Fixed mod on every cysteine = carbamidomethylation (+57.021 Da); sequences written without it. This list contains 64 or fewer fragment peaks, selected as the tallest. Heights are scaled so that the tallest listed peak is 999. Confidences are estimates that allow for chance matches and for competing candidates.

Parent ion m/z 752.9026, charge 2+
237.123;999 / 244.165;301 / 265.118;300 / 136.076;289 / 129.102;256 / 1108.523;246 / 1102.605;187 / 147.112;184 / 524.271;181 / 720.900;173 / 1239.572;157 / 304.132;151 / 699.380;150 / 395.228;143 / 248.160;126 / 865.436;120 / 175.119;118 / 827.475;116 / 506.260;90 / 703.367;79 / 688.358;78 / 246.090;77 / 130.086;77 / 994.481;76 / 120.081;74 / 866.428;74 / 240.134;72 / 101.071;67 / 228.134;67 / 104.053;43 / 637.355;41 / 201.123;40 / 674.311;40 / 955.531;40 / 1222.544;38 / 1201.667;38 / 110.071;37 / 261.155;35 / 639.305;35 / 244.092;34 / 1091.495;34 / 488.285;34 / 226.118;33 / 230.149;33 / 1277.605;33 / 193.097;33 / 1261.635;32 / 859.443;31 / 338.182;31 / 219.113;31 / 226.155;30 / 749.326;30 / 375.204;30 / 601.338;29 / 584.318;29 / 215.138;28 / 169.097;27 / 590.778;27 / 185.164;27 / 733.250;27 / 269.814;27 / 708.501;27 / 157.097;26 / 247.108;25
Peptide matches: {"VGM[Oxidation]VFQKPNPFPK": "99%"}
Mods: oxidation on M3
Molecular formula: C71H109N17O17S
Error: -0.1 ppm
Backbone bonds with an ion: 10 of 12
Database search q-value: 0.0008
Order taken from the database: P8-N9, P10-F11
Fragment ions: {"Q immonium": 101.071, "M immonium": 104.053, "F immonium": 120.081, "a2": 129.102, "y1-NH3": 130.086, "y1": 147.112, "b2": 157.097, "y2-H2O": 226.155, "b3-CH4SO": 240.134, "y2": 244.165, "b3": 304.132, "internal-VFQ": 375.204, "y4": 488.285, "y10^2+": 601.338, "y6": 699.380, "y12^2+": 703.367, "precursor-CH4SO^2+": 720.900, "y7": 827.475, "y8": 955.531, "y9": 1102.605, "y10": 1201.667, "b11": 1261.635}

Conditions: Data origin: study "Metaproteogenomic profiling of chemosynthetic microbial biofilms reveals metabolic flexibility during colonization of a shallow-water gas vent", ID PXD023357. Experimental condition: organism: microbial mat metagenome (Epsilon- and Gammaproteobacteria); material: filamentous microbial biofilm; setting: shallow-water marine gas vent, about 3 m depth; extract: total protein, Laemmli buffer and urea, in-gel trypsin digest; method: label-free nanoLC-MS/MS, C18, Q Exactive HF, data-dependent acquisition. The digest was prepared with trypsin.